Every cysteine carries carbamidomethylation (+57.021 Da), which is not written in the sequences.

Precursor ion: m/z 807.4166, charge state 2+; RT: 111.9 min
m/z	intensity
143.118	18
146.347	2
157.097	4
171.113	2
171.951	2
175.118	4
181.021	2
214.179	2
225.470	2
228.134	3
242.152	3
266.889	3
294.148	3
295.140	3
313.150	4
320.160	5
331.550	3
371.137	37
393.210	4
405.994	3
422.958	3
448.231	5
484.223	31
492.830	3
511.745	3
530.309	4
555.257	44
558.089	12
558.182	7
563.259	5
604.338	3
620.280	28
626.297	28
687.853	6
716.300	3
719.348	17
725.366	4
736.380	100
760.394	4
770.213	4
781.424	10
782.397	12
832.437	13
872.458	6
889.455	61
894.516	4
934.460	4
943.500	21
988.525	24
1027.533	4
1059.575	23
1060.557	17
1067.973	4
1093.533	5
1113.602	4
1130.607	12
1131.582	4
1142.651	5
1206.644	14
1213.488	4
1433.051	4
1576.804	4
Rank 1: [Gln->pyro-Glu]-QVCLAAVGLVGDLCR
Est. probability: 90%
Chemical formula: C68H116N20O21S2; Matched intensity: 55%; Bonds covered: 11 of 14; Taxon: Homo sapiens; Order not fixed by the main ion series: Q1-C3, L13-C14
Peak assignments:
175.12  y1 +R
448.23  y3 +LC
563.26  y4 +D
620.28  y5 +G
719.35  y6 +V
832.44  y7 +L
889.46  y8 +G
988.53  y9 +V
1059.58  y10 +A
1130.61  y11 +A
371.14  b3 +[Gln->pyro-Glu]-QVC
484.22  b4 +L
555.26  b5 +A
626.30  b6 +A
725.37  b7 +V
782.40  b8 +G
143.12  int(AV-CO)
157.10  int(VG)
171.11  int(AV)
228.13  int(AVG)
242.15  int(AAV)

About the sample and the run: Species of origin: Homo sapiens. Sample conditions: strain: NB4; material: cells; medium: RPMI-1640; method: label-free nanoLC-MS/MS, Q Exactive, Top10 HCD. Spectra were acquired by HCD fragmentation.